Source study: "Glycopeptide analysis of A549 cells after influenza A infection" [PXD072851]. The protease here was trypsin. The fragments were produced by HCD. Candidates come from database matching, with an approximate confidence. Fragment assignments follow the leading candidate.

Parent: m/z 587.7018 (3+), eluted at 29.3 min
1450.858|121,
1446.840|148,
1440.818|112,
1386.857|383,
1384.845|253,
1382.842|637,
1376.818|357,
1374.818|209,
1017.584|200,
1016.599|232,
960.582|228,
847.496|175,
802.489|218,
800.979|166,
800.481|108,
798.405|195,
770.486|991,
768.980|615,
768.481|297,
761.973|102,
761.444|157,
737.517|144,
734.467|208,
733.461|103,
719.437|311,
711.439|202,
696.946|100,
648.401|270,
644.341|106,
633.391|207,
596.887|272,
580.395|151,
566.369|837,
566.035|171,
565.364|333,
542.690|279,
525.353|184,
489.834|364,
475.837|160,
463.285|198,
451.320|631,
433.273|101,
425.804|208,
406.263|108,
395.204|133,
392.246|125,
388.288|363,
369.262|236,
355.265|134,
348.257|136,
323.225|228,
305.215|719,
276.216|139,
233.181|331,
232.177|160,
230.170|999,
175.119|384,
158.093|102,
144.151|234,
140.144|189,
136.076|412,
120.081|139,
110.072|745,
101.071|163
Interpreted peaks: 451.320 [y1]; 565.364 [y2]; 737.517 [b1]; 369.262 [b1 2+]; 425.804 [b2 2+]; 489.834 [b3 2+]; 525.353 [b4 2+]; 648.401 [y3-CH4SO]; 719.437 [y4-CH4SO]; 847.496 [y5-CH4SO]; 960.582 [y6-CH4SO]; 566.369 [prec-CH4SO 3+]; 101.071 [imm(Q)]; 305.215 [cleaved tag]
Likeliest peptide: (tmtpro)-K(tmtpro)LQAM(ox)NK(tmtpro)
Match confidence: good
Close rivals: none in contention
Modified residues: a TMTpro tag on the N-terminus, a TMTpro tag on K1, oxidation on M5 and a TMTpro tag on K7
Precursor mass error: +2.0 ppm
Matched intensity: 27%
Bond coverage: 6 of 6
Protein's organism: Homo sapiens
Measured neutral mass: 1760.084 Da